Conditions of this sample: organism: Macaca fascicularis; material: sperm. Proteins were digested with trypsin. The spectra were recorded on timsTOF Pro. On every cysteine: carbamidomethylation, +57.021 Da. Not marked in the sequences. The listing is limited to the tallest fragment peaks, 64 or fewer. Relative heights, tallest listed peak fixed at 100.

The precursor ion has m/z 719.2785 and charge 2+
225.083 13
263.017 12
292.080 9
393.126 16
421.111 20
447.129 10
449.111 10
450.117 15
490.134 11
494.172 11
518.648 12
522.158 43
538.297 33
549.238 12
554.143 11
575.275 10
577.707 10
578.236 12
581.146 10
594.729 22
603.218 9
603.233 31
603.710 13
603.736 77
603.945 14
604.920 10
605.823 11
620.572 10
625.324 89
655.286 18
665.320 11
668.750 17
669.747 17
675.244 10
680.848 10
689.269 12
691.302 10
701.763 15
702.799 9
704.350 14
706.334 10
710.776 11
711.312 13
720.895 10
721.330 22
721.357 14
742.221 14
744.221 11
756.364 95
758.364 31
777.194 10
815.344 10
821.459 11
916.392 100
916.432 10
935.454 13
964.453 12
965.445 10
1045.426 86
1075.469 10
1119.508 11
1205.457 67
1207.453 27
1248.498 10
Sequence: TMCECMSSYLR (near certain, 99%)
Explained intensity: 48%; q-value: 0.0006; Stretches of unproven order: S8-R11
Labelled peaks:
538.297  y4
625.324  y5
756.364  y6
916.392  y7
1045.426  y8
1205.457  y9
603.233  y9++
668.750  y10++
393.126  b3
522.158  b4
594.729  y9-NH3++
494.172  a4
710.776  parent-NH3++
581.146  int MCEC